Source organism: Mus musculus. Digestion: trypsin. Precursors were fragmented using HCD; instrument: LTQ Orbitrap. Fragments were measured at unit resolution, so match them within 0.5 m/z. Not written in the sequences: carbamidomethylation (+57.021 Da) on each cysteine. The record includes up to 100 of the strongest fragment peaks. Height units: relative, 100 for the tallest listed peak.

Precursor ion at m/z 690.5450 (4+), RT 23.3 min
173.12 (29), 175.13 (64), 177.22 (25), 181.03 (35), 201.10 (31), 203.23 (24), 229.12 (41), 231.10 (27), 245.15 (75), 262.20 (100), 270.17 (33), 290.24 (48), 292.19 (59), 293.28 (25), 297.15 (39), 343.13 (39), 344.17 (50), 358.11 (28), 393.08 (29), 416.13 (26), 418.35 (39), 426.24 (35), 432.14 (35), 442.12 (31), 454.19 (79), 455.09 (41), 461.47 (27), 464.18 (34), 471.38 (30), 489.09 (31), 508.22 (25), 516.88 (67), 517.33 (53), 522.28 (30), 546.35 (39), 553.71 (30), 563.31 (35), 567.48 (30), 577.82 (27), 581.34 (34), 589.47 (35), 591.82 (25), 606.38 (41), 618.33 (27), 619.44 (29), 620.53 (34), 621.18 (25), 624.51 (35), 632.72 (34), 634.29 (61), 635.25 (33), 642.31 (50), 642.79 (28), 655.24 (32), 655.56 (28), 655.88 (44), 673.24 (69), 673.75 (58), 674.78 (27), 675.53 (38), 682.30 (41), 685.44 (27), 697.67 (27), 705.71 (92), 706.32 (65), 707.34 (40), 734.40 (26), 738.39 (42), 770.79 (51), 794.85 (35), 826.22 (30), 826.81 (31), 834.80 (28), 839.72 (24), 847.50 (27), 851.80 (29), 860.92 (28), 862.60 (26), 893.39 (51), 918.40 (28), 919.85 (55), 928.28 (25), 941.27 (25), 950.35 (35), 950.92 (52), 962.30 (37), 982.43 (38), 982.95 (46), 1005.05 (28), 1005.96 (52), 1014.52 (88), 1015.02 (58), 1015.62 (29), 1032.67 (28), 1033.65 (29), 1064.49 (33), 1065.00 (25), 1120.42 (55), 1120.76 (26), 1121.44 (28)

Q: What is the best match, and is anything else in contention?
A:
  YQGDGIVEDDEETM[+15.9949]ENNEEKKDR: 99%

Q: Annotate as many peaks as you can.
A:
y(1) 175.13
y(2) 290.24
b(2) 292.19
y(3) 418.35
b(4) 464.18
y(4) 546.35
b(6) 634.29
b(6) isotope 635.25
y(5) 675.53
y(11)^2 705.71
y(13)^2 834.80
b(8) or b(22)^3 862.60
y(7) 918.40
y(16)-H2O^2 1005.05
y(8) 1032.67
y(18)^2 1120.42

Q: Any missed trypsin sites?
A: It contains 2, located after K20 and K21.

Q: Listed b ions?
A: b2, b4 and b6.